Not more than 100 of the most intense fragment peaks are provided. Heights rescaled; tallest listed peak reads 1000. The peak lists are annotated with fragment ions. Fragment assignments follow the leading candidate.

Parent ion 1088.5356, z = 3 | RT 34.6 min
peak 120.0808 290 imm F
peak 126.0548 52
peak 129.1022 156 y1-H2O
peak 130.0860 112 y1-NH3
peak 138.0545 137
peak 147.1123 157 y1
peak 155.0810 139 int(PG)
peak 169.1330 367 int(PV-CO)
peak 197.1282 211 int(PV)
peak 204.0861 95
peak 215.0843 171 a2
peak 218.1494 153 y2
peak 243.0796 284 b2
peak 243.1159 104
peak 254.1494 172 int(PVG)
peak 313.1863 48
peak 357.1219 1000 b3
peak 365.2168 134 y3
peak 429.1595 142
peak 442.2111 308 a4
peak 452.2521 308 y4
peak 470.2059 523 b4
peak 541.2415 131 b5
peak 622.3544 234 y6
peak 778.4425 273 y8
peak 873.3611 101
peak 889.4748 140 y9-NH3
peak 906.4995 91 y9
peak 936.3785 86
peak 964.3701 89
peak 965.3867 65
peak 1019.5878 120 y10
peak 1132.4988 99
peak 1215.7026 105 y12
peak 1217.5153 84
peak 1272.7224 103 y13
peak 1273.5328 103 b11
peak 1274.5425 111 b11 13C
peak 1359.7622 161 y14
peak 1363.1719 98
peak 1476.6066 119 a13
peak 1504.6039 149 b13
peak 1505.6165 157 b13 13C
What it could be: {"C[Pyro-carbamidomethyl]VNLAPGFRC[Carbamidomethyl]DAC[Carbamidomethyl]PVGFSGPVLQGVGISFAK": "medium"}
Neutral mass: 3262.585 Da

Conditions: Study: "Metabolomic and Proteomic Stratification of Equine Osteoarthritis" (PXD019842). The material is from Equus caballus. The sample: material: synovial fluid; extract: ProteoMiner depleted. Proteins were subjected to digestion with trypsin. Acquisition instrument: Q Exactive.